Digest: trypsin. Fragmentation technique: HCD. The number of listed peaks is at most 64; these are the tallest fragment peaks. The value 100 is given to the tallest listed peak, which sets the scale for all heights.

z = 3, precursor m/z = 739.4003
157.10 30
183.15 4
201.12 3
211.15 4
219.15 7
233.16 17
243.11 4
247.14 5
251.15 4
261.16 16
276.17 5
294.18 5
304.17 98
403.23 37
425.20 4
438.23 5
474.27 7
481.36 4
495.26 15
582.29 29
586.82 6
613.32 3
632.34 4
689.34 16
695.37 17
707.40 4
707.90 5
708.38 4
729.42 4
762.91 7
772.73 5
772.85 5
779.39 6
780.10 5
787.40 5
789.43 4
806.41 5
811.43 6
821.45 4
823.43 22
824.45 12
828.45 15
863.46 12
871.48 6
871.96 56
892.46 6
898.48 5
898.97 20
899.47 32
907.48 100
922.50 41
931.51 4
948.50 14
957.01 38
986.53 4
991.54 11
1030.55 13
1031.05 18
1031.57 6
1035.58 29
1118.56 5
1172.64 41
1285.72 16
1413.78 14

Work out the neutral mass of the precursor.
2215.179 Da, i.e. (m/z − 1.00728) × 3.

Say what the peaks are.
y18^2+ (907.48), b2 (304.17), y17^2+ (871.96), y9 (922.50), y11 (1172.64), y19^2+ (957.01), b3 (403.23), y18-NH3^2+ iso1 (899.47), b1 (157.10), y6 (582.29), y10 (1035.58), y8 (823.43), y18-NH3^2+ (898.97), y20^2+ iso1 (1031.05), y7 (695.37), y12 (1285.72), y16^2+ (828.45), y5 (495.26), y19-NH3^2+ (948.50), y14 (1413.78), y20^2+ (1030.55), b4 (474.27), internal-FV-CO (219.15), y15-NH3^2+ (762.91), y11^2+ (586.82), a2 (276.17), y8-NH3 (806.41), y4 (438.23), internal-FV (247.14), y18-H2O^2+ (898.48), y2 (294.18), y14^2+ iso1 (707.90), y14^2+ (707.40), internal-LH (251.15), internal-NQ (243.11), internal-LS (201.12)

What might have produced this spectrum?
(carb)-LFVASNQGALHIVQLSGGSFK [99%]

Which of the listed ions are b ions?
b1, b2, b3 and b4.

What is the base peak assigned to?
The m/z 907.48 peak is y18^2+, meaning the last 18 residues (ASNQGALHIVQLSGGSFK), charge 2+.

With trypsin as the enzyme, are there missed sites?
No missed sites.

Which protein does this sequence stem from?
U3 small nucleolar RNA-associated protein 4 homolog (UTP4, Q969X6), residues 452 to 472.